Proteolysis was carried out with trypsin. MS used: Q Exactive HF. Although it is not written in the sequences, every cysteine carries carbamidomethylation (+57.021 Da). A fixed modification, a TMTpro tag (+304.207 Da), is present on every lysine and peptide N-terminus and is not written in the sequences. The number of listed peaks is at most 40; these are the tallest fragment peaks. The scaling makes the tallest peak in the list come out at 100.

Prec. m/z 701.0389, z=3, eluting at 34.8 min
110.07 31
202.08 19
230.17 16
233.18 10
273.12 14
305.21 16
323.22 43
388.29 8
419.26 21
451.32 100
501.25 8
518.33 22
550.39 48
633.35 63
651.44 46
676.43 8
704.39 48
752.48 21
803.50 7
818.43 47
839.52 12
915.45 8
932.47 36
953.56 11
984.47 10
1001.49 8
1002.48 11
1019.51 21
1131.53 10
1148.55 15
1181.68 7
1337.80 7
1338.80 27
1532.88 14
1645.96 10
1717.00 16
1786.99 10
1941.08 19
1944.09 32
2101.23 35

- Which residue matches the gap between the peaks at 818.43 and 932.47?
  A difference of 114.04 is observed; it matches asparagine (N), residue mass 114.04.

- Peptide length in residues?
  14 residues.

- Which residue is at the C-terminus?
  Lysine, K.

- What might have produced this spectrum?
  NVDANNSENSTTVK
Probability correct: 99%

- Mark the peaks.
  202.08 = internal NS, 305.21 = intact tag, 419.26 = b1, 451.32 = y1, 518.33 = b2, 550.39 = y2, 633.35 = b3, 651.44 = y3, 704.39 = b4, 752.48 = y4, 818.43 = b5, 839.52 = y5, 915.45 = b6-17, 932.47 = b6, 953.56 = y6, 1001.49 = b7-18, 1002.48 = b7-17, 1019.51 = b7, 1131.53 = b8-17, 1148.55 = b8

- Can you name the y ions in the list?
  y1, y2, y3, y4, y5 and y6.

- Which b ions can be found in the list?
  b1, b2, b3, b4, b5, b6, b7 and b8.

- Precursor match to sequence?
  With a calculated m/z of 701.0388, the error comes to +0.2 ppm.